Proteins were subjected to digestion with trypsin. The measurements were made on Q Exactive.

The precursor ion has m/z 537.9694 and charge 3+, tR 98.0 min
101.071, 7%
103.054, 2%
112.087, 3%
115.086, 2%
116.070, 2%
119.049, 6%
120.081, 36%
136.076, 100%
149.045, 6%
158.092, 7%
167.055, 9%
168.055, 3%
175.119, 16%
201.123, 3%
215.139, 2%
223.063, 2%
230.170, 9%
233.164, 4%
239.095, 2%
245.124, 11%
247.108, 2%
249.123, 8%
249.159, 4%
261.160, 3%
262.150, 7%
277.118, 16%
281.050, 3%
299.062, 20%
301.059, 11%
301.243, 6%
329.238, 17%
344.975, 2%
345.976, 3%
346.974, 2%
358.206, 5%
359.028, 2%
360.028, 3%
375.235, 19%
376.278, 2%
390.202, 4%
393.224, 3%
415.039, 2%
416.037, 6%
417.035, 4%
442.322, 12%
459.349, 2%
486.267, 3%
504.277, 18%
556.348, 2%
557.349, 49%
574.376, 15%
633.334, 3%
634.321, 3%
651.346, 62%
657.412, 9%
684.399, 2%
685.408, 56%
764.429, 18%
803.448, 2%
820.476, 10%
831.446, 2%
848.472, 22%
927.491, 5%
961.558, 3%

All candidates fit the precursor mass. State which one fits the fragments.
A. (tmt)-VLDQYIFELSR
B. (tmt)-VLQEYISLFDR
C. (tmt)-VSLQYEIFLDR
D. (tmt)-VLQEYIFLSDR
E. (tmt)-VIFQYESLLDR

The peptide is (tmt)-VLDQYIFELSR (A).

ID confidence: 99%
Fragment matches:
mz,ion
175.12,y_1
262.15,y_2
375.24,y_3
504.28,y_4
651.35,y_5
764.43,y_6
927.49,y_7
329.24,b_1
442.32,b_2
557.35,b_3
685.41,b_4
848.47,b_5
961.56,b_6
158.09,y_1-NH3
245.12,y_2-NH3
358.21,y_3-NH3
486.27,y_4-H2O
633.33,y_5-H2O
634.32,y_5-NH3
831.45,b_5-NH3
301.24,a_1
657.41,a_4
820.48,a_5
201.12,int LS
233.16,int IF-CO
249.12,int FE-CO
261.16,int IF
277.12,int FE
390.20,int IFE
101.07,imm(Q)
112.09,imm(R-NH3)
120.08,imm(F)
136.08,imm(Y)
230.17,whole tag